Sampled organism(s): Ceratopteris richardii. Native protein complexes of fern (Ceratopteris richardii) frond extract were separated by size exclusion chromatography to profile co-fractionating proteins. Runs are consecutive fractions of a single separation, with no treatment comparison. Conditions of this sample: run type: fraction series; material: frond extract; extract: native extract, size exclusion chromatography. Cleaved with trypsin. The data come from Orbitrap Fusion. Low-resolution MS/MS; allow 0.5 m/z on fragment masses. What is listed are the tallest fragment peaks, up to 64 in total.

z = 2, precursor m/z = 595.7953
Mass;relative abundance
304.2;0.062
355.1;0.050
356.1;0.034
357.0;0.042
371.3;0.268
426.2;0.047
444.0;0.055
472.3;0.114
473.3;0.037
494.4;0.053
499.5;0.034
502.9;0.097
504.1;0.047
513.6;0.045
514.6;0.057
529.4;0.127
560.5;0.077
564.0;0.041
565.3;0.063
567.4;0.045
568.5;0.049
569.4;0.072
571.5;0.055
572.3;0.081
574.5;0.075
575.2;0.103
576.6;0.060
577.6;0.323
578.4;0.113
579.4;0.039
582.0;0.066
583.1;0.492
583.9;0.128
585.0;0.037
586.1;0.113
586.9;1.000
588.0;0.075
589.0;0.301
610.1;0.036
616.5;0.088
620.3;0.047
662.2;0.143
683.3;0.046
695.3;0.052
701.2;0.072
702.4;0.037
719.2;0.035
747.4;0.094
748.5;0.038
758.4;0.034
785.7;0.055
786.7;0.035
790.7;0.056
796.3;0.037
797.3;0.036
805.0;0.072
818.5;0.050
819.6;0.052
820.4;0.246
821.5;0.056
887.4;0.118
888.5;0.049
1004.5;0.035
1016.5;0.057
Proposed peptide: [+42.0106]-AASTAMSGTPVR (very high)
Modifications: acetylation on the N-terminus
Molecular formula: C48H83N15O18S
Theoretical neutral mass: 1189.5761 Da
Share of listed intensity explained: 40%
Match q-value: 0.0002
Protein match: NmrA-like domain-containing protein (KP509_07G004000, A0A8T2UFE5)
Location: 77-88
Neutral mass: 1189.576 Da
Labelled peaks: y3 at 371.3, b5-18 at 426.2, y4 at 472.3, y4 iso1 at 473.3, y5 at 529.4, b6 at 575.2, p-18^2+ at 586.9, y6 at 616.5, b7 at 662.2, b8 at 719.2, y7 at 747.4, y7 iso1 at 748.5, y8 at 818.5, b9 at 820.4, b9 iso1 at 821.5, b11 at 1016.5